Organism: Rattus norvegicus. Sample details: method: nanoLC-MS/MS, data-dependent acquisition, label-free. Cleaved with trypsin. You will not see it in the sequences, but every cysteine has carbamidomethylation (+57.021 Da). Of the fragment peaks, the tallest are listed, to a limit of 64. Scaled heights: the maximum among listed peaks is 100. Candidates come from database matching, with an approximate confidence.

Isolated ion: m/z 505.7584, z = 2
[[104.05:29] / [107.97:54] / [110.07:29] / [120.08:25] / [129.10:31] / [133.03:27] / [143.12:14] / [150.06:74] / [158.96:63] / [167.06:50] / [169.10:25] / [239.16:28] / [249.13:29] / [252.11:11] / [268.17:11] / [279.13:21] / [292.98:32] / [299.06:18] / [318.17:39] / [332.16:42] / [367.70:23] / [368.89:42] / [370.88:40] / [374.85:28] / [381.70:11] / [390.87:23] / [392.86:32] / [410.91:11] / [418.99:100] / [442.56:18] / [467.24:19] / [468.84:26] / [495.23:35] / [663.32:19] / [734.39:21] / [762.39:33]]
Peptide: DKNHPAVVM, high
PTMs: none | Molecular formula: C43H71N13O13S | Theoretical neutral mass: 1009.5015 Da | Matched intensity: 31% | Cleavages seen: 4 of 8 | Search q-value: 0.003 | Protein match: Beta-glucuronidase (Gusb, P06760) | Precursor neutral mass: 1009.502 Da | Termini: one end was not made by the enzyme | Order not shown by the fragments: D1-H4, P5-A6
Peaks accounted for: Imm-M at 104.05, Imm-H at 110.07, y1+ at 150.06, y2+ at 249.13, int(PAV) at 268.17, b6++ at 332.16, b7++ at 381.70, a4+ at 467.24, b4+ at 495.23, b6+ at 663.32, a7+ at 734.39, b7+ at 762.39